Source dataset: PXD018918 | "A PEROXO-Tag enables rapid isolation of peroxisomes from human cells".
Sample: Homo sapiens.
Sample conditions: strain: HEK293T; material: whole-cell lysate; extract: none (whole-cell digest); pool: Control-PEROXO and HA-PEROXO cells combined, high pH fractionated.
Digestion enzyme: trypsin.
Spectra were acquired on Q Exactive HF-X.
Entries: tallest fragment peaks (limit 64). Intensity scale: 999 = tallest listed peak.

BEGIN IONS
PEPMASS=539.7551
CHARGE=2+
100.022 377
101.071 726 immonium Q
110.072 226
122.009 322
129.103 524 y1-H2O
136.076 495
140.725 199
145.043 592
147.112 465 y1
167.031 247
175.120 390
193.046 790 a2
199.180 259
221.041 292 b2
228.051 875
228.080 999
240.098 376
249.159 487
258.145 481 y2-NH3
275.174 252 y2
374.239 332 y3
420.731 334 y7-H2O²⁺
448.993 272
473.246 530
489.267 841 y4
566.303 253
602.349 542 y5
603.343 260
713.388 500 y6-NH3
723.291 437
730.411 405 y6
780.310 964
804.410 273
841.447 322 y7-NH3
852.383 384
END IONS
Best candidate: AC(+45.99)QQLDVQK, 99%
Chemical formula: C43H75N13O15S2
Calculated mass: 1077.4947 Da
Mass error: +0.9 ppm
Intensity explained: 42%
Bonds covered: 7 of 8
Source protein: G patch domain-containing protein 11 (GPATCH11, Q8N954)
Taxon: Homo sapiens
Stretches of unproven order: A1-C2